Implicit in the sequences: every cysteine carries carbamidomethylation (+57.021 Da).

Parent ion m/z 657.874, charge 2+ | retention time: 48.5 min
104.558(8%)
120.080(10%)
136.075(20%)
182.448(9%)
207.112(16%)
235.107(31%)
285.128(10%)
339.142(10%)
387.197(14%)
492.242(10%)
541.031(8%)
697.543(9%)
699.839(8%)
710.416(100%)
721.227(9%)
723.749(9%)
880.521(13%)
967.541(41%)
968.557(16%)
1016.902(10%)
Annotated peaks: y3+ 387.197, y6+ 710.416, y8+ 880.521, b2+ 235.107, b5+ 492.242, a2+ 207.112, imm(Y) 136.075
Hits:
* YAISGIPLLPDR 0.99
Formula: C61H99N15O17
Calculated monoisotopic mass: 1313.7343 Da
Intensity explained: 56%
Species: Dictyostelium discoideum
Precursor neutral mass: 1313.733 Da

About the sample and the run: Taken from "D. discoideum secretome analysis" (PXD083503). Species sampled: Dictyostelium discoideum. Sample details: material: culture supernatant (secretome); treatment: starvation; time: 6 h; medium: phosphate buffer-sorbitol with 100 µM CaCl2. Enzymatic digestion was performed using trypsin. Acquisition was done on Q Exactive.